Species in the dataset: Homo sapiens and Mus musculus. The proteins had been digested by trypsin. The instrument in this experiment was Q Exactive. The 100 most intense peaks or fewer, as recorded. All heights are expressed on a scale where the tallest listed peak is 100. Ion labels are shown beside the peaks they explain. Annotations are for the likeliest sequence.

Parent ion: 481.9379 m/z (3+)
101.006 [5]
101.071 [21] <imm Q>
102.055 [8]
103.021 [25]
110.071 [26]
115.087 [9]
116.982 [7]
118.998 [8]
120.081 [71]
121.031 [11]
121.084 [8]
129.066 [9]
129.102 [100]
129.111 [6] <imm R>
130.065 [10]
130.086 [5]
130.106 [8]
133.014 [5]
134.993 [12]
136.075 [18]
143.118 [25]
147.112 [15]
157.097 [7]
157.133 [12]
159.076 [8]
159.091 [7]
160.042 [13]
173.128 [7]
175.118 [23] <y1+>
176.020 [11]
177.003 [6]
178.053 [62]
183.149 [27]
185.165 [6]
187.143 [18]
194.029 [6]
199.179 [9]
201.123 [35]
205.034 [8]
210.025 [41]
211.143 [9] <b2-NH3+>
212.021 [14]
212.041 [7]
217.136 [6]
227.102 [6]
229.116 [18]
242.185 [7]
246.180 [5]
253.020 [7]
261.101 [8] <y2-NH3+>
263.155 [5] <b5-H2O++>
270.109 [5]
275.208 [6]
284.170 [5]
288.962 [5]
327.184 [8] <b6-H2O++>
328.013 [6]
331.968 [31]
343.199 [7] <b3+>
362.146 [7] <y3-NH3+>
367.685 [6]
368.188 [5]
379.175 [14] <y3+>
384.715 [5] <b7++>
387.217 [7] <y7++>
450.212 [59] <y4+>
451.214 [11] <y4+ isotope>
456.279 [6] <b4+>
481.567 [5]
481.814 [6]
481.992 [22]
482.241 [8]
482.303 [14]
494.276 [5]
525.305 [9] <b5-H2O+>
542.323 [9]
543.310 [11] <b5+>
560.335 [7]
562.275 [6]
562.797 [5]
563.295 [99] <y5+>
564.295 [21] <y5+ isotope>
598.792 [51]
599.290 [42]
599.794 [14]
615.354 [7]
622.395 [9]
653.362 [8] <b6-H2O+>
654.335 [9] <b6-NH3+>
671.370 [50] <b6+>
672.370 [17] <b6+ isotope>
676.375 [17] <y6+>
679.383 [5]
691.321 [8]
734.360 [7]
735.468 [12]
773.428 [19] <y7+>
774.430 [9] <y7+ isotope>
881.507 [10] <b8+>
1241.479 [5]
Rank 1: KVDLSQPLIATCR
Certainty: confident
Lower-ranked matches: nothing close
Modified residues: none | Precursor mass error: +0.2 ppm | Backbone bonds with an ion: 9 of 12 | Observed mass: 1442.792 Da